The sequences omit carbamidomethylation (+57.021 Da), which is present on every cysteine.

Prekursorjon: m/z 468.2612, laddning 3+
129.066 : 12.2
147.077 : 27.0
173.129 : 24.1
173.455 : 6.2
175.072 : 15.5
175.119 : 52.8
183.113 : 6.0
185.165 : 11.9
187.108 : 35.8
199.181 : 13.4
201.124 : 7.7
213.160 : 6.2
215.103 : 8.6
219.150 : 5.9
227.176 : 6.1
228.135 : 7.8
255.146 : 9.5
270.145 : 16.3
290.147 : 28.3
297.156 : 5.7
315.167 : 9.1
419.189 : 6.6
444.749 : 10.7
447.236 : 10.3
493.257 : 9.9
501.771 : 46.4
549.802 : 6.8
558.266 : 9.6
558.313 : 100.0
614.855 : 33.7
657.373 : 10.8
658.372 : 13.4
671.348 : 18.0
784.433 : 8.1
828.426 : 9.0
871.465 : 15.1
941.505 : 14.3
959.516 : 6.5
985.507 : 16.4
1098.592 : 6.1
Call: SSILNSLLREDR
Chance of being right: 99%
Molecular formula: C58H103N19O21 | Theoretical neutral mass: 1401.7576 Da | Bond coverage: 8 of 11 | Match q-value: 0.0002 | Protein match: tRNA modification GTPase MnmE (mnmE, Q8RHA2) | Precursor neutral mass: 1401.762 Da | Residues the ladder does not order: S6-R9
Marked peaks:
ion	m/z
y9^2	558.313
y1	175.119
y8^2	501.771
y10^2	614.855
y2	290.147
a2	147.077
internal SI-CO	173.129
y5-NH3	671.348
y8-NH3	985.507
b3-H2O	270.145
b2	175.072
y7-NH3	871.465
y11^2	658.372
internal IL-CO	199.181
y7^2	444.749
y8-NH3^2	493.257
y4-NH3	558.266
internal LNS	315.167
y6-NH3	784.433
internal LN	228.135
internal SI	201.124
y9-NH3^2	549.802
y3	419.189
internal IL	227.176
y9-NH3	1098.592
internal SI-H2O	183.113
internal LNS-H2O	297.156

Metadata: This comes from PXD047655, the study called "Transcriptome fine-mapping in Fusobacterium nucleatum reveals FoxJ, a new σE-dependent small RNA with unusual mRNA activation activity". Sample species: Fusobacterium nucleatum subsp. nucleatum ATCC 23726. Recorded for this sample: strain: ATCC 23726; material: cells; genome: NZ_CP028109.1. Protease used: trypsin. Spectra were recorded on Orbitrap Fusion using HCD fragmentation.